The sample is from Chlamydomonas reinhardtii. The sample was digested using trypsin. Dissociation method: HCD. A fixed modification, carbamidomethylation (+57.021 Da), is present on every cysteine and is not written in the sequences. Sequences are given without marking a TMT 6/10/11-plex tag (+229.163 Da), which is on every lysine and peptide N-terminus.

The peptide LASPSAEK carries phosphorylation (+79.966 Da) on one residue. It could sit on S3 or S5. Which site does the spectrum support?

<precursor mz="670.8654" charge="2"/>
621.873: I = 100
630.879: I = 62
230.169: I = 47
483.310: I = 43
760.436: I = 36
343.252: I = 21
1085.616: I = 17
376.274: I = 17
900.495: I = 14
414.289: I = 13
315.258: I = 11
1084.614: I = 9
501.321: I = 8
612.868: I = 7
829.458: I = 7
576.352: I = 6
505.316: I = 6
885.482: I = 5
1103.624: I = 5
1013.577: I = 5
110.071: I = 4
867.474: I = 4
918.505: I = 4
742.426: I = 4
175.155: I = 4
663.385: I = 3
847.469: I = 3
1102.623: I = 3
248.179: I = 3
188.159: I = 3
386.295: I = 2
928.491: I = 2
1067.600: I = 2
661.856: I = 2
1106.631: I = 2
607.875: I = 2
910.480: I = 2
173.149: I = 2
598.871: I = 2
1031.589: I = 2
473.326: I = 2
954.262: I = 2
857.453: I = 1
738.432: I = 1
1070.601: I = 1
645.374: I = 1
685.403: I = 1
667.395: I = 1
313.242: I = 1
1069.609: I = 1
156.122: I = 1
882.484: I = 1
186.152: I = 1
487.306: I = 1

Result: site S3, LAS(ph)PSAEK. The modification must be on S3, not on S5, to fit y4 at 663.385 and y5 at 760.436.

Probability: 0.99
Peak annotations: 230.169 [tag ion], 315.258 [a1], 343.252 [b1], 376.274 [y1], 386.295 [a2], 414.289 [b2], 483.310 [b3-H3PO4], 487.306 [y2-H2O], 505.316 [y2], 576.352 [y3], 621.873 [precursor-H3PO4²⁺], 645.374 [y4-H2O], 661.856 [precursor-H2O²⁺], 663.385 [y4], 667.395 [b5-H3PO4], 738.432 [b6-H3PO4], 742.426 [y5-H2O], 760.436 [y5], 829.458 [y6-H3PO4], 867.474 [b7-H3PO4], 900.495 [y7-H3PO4]